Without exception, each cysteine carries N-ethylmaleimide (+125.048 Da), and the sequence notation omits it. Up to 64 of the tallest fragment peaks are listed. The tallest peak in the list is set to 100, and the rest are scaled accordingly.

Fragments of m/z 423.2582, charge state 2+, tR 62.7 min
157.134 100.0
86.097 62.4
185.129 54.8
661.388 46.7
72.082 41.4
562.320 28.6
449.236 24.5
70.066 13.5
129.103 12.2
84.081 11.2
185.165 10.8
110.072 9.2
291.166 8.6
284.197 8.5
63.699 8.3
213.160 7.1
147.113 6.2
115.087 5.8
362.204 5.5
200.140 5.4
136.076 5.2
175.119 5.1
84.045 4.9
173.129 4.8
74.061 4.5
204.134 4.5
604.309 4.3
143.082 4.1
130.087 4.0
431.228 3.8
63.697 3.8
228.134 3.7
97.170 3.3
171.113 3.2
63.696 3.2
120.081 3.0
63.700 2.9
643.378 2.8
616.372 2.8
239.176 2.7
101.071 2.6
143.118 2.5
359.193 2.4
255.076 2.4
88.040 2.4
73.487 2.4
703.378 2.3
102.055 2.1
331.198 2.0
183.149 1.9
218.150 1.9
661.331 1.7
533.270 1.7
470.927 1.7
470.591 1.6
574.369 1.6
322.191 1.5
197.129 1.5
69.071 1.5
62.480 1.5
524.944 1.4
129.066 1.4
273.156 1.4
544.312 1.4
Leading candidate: AIVLSASGK
Match confidence: secure
Not ruled out: none
PTMs: none | Mass error: +0.0 ppm | Share of listed intensity explained: 76% | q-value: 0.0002 | Protein's organism: Drosophila melanogaster | Precursor neutral mass: 844.502 Da | Order not shown by the fragments: A1-I2
Fragment ions: 72.082 -> Imm-V; 84.081 -> Imm-K-NH3; 86.097 -> Imm-L/I; 129.103 -> y1-H2O; 130.087 -> y1-NH3; 147.113 -> y1; 157.134 -> a2; 185.129 -> b2; 185.165 -> int(IV-CO); 204.134 -> y2; 213.160 -> int(IV); 273.156 -> y3-H2O; 284.197 -> b3; 291.166 -> y3; 322.191 -> y7-H2O 2+; 331.198 -> y7 2+; 359.193 -> int(LSAS); 362.204 -> y4; 431.228 -> y5-H2O; 449.236 -> y5; 544.312 -> y6-H2O; 562.320 -> y6; 643.378 -> y7-H2O; 661.388 -> y7

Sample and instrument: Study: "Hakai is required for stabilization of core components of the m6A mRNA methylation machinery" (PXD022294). Origin (species): Drosophila melanogaster. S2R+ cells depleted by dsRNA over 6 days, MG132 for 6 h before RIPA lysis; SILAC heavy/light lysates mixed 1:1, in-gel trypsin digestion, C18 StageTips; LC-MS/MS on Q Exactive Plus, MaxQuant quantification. Conditions of this sample: strain: S2R+; material: cells; genotype: control knockdown (lacZ dsRNA). The proteins were cleaved with trypsin. Data were collected with HCD fragmentation on Q Exactive Plus.